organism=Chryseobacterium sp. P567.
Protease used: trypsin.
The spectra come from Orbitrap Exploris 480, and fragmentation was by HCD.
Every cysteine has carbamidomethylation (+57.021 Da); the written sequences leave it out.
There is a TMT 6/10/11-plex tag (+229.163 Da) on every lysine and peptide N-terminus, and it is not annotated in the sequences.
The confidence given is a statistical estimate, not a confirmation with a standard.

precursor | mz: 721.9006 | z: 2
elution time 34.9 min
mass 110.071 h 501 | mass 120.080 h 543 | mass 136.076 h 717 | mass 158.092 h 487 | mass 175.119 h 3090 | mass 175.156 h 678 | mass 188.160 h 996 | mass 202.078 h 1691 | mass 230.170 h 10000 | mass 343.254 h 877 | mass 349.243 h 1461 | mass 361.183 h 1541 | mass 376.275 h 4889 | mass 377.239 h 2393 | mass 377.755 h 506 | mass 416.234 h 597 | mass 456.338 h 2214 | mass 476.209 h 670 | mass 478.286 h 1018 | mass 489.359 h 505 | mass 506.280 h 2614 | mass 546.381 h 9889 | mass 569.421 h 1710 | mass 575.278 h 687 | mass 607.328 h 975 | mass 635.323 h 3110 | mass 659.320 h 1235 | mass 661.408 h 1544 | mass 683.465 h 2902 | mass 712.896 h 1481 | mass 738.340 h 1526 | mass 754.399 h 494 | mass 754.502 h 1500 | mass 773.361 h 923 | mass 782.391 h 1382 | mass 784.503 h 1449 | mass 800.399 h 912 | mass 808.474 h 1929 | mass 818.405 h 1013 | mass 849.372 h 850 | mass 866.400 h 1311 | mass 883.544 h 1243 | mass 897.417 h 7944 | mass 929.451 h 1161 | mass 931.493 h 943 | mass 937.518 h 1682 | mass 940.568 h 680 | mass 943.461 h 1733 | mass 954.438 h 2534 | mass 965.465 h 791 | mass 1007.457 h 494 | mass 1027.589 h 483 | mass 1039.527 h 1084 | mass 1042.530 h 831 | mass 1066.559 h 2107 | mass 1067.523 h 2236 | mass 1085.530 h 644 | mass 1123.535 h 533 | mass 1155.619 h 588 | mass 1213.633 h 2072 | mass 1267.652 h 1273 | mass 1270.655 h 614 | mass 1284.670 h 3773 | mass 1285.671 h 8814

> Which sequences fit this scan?
FEEFDGIK (99%)

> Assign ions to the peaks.
120.080 is immonium F | 230.170 is tag ion | 349.243 is a1 | 376.275 is y1 | 377.239 is b1 | 478.286 is a2 | 489.359 is y2 | 506.280 is b2 | 546.381 is y3 | 607.328 is a3 | 635.323 is b3 | 661.408 is y4 | 712.896 is prec-18(2+) | 754.399 is a4 | 782.391 is b4 | 808.474 is y5 | 897.417 is b5 | 937.518 is y6 | 954.438 is b6 | 1039.527 is a7 | 1066.559 is y7 | 1067.523 is b7